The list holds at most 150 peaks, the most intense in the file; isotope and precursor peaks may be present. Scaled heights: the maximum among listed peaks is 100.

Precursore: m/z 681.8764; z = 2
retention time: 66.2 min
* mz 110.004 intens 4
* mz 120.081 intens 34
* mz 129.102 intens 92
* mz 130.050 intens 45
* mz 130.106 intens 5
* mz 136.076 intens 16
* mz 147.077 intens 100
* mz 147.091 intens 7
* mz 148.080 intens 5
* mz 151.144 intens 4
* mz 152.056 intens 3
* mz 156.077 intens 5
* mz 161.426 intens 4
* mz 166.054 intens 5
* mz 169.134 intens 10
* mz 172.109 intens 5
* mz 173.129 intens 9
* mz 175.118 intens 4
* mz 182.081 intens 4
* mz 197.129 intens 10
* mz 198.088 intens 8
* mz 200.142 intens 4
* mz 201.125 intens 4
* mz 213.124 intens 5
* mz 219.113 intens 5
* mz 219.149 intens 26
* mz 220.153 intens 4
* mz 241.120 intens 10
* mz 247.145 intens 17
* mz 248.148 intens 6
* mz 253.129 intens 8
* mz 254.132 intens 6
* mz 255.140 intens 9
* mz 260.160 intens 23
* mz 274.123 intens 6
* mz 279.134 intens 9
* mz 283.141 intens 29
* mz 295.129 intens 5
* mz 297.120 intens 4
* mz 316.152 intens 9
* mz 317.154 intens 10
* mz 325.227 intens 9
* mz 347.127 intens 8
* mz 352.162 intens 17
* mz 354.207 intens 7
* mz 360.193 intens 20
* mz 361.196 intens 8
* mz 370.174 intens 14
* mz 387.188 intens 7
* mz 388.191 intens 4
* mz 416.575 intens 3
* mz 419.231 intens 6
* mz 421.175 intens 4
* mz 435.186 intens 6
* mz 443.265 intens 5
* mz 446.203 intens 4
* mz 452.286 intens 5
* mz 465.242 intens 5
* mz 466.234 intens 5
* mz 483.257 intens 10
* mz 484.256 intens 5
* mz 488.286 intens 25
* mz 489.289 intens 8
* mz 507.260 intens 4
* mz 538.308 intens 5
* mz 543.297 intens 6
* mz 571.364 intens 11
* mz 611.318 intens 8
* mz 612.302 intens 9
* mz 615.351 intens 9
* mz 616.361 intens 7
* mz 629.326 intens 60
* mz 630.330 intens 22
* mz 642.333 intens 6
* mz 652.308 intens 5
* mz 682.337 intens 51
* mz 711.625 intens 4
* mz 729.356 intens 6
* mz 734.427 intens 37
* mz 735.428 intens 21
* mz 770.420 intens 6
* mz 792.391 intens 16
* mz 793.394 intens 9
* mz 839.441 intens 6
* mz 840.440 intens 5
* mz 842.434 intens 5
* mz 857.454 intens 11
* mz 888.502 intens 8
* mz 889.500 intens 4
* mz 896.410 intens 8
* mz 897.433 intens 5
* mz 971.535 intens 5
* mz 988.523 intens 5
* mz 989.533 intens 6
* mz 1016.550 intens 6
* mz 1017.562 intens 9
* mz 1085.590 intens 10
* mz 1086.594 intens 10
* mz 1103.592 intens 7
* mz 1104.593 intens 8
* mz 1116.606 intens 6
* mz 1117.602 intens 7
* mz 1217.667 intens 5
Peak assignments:
m/z 147.077: y1 +Q
m/z 260.160: y2 +L
m/z 629.326: y6
m/z 792.391: y7 +Y
m/z 988.523: y9 +PV
m/z 1116.606: y10 +K
m/z 247.145: b2 +FV
m/z 571.364: b5 +KPV
m/z 734.427: b6 +Y
m/z 888.502: b8 +PG
m/z 1016.550: b9 +Q
m/z 1103.592: b10 +S
m/z 130.050: y1-NH3
m/z 611.318: y6-H2O
m/z 612.302: y6-NH3
m/z 1085.590: b10-H2O
m/z 543.297: b10-H2O(2+)
m/z 219.149: a2
m/z 169.134: PV-CO internal
m/z 173.129: SL-CO internal
m/z 197.129: PV internal
m/z 201.125: SL internal
m/z 283.141: PGQ internal
m/z 360.193: PVY internal
m/z 370.174: PGQS internal
m/z 446.203: YPGQ internal
m/z 483.257: PGQSL internal
m/z 488.286: KPVY internal
m/z 120.081: imm F
m/z 136.076: imm Y
m/z 148.080: y1 isotope
m/z 220.153: a2 isotope
m/z 248.148: b2 isotope
m/z 361.196: PVY internal isotope
m/z 489.289: KPVY internal isotope
m/z 630.330: y6 isotope
m/z 735.428: b6 isotope
m/z 793.394: y7 isotope
m/z 889.500: b8 isotope
m/z 989.533: y9 isotope
m/z 1086.594: b10-H2O isotope
m/z 1104.593: b10 isotope
m/z 1117.602: y10 isotope
Best candidate: FVKPVYPGQSLQ
Match confidence: 0.99
Not ruled out: nothing close
PTMs: none; Molecular formula: C65H99N15O17; Intensity explained: 59%; Cleavages seen: 8 of 11; Protein: Peroxisomal multifunctional enzyme type 2 (hsd17b4, Q8AYH1); Measured neutral mass: 1361.738 Da; Cleavage: one end was not made by the enzyme; Residues the ladder does not order: F1-V2, P4-V5, P7-G8

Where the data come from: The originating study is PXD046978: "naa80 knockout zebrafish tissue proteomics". Organism(s): Danio rerio. Zebrafish carrying CRISPR knockout alleles of naa80, the actin N-terminal acetyltransferase, were used to test whether Naa80 acetylates actins in vivo. Skeletal muscle, heart and gut from wild-type, heterozygous and homozygous (two allele) adult fish were analysed by shotgun proteomics to read actin N-terminal acetylation status. Sample conditions: material: gut; genotype: wild type. Digest: trypsin. Tandem mass spectra were obtained on Orbitrap Exploris 480 by means of HCD fragmentation.